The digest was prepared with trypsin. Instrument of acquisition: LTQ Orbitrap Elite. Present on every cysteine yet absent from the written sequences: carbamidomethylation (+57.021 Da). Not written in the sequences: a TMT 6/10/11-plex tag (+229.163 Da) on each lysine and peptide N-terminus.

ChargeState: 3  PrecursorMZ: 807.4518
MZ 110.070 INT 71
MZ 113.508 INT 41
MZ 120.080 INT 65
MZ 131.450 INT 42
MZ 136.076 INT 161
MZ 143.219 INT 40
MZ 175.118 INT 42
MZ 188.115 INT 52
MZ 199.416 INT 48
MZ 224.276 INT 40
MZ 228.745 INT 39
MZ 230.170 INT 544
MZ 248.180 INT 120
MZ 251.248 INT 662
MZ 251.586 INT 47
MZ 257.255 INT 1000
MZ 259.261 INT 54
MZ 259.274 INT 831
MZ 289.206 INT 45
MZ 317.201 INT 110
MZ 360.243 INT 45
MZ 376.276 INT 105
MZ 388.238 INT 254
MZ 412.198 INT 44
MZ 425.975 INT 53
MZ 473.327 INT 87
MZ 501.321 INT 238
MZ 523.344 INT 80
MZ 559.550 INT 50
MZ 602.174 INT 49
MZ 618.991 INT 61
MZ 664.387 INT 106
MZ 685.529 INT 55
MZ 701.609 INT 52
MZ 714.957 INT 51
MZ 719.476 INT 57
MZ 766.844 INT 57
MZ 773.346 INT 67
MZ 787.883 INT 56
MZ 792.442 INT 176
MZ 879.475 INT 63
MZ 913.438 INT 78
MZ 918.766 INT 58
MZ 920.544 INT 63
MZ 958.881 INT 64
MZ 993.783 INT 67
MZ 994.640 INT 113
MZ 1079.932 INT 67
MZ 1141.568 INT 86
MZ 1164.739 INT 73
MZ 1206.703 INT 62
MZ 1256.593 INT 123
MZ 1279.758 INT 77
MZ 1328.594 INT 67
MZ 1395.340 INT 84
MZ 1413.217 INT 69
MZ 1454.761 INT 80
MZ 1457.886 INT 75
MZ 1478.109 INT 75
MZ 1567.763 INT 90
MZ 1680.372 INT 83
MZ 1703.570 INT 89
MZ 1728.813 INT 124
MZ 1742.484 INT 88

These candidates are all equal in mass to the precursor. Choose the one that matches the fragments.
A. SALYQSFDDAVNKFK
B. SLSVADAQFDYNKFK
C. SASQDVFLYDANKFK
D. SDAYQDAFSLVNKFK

Option A, SALYQSFDDAVNKFK. Matched fragment ions of the b and y series: 12 for A, 4 for B, 5 for C and 4 for D.

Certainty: confident
Peak annotations: 120.08 [imm. F]; 136.08 [imm. Y]; 230.17 [tag ion]; 289.21 [a1]; 317.20 [b1]; 360.24 [a2]; 376.28 [y1]; 388.24 [b2]; 473.33 [a3]; 501.32 [b3]; 523.34 [y2]; 664.39 [b4]; 792.44 [b5]; 879.48 [b6]; 994.64 [y4]; 1141.57 [b8]; 1164.74 [y6]; 1256.59 [b9]